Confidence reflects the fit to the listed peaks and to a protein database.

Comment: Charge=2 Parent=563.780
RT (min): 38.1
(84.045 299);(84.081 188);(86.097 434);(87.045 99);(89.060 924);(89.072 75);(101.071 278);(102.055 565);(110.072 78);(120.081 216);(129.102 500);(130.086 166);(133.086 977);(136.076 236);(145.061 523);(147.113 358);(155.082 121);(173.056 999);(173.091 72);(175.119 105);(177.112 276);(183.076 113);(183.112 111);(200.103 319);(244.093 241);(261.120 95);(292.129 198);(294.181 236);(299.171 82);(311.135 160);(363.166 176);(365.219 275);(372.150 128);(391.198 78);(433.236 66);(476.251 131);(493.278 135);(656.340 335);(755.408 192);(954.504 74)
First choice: (carb)-EAQVYQAFK (prob. 99%)
Mods: carbamylation on the N-terminus | Matched intensity: 60% | Bonds covered: 8 of 8 | Source protein: Succinate--CoA ligase [GDP-forming] subunit beta, mitochondrial (SUCLG2, Q96I99) | Protein's organism: Homo sapiens | Measured neutral mass: 1125.545 Da | Order taken from the database: none
Peak identities: b1 (173.06), E immonium (102.06), a1 (145.06), y1-H2O (129.10), y1 (147.11), y5 (656.34), E-H2O immonium (84.05), Q immonium (101.07), y3 (365.22), b2 (244.09), y2 (294.18), Y immonium (136.08), F immonium (120.08), y6 (755.41), K-NH3 immonium (84.08), int. YQA (363.17), y1-NH3 (130.09), y4 (493.28), y4-NH3 (476.25), b3 (372.15), int. AQV (299.17), int. QVY (391.20), y8 (954.50)

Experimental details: The sample derives from Homo sapiens. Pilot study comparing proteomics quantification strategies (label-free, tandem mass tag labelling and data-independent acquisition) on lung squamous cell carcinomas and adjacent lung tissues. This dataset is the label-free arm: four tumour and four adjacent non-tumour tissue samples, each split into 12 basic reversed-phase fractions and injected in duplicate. Enzyme: trypsin. Dissociation method: HCD.